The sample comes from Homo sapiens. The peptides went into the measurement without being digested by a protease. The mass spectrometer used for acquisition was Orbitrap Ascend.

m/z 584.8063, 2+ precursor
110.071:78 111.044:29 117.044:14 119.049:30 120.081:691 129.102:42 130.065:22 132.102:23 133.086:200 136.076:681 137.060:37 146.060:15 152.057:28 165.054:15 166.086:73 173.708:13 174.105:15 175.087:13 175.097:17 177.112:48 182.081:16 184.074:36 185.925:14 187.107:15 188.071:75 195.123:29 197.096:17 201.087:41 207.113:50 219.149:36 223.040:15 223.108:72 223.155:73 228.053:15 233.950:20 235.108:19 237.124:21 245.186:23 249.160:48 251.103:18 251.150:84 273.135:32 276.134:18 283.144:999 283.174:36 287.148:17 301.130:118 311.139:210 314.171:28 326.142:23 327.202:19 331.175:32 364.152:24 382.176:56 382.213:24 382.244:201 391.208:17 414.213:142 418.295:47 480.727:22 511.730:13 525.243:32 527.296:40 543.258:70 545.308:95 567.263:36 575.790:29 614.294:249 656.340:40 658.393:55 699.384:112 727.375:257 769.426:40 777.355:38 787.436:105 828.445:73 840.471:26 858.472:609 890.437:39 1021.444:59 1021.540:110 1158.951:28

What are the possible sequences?
FYAELYHII
Certainty: secure
Alternatives: none found

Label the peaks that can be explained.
[(110.07, "imm. H"), (120.08, "imm. F"), (132.10, "y1"), (136.08, "imm. Y"), (201.09, "AE internal"), (207.11, "YA-CO internal"), (223.16, "HI-CO internal"), (235.11, "YA internal"), (245.19, "y2"), (251.15, "HI internal"), (273.14, "YH-CO internal"), (283.14, "a2"), (301.13, "YH internal"), (311.14, "b2"), (314.17, "AEL internal"), (364.15, "YAE internal"), (382.18, "b3"), (382.24, "y3"), (414.21, "LYH internal"), (527.30, "y4-H2O"), (543.26, "ELYH internal"), (545.31, "y4"), (658.39, "y5"), (769.43, "y6-H2O"), (787.44, "y6"), (858.47, "y7"), (1021.54, "y8")]

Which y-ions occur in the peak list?
y1, y2, y3, y4, y5, y6, y7 and y8.

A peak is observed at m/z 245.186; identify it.
m/z 245.186: y2, the last 2 residues (II), charge 1+.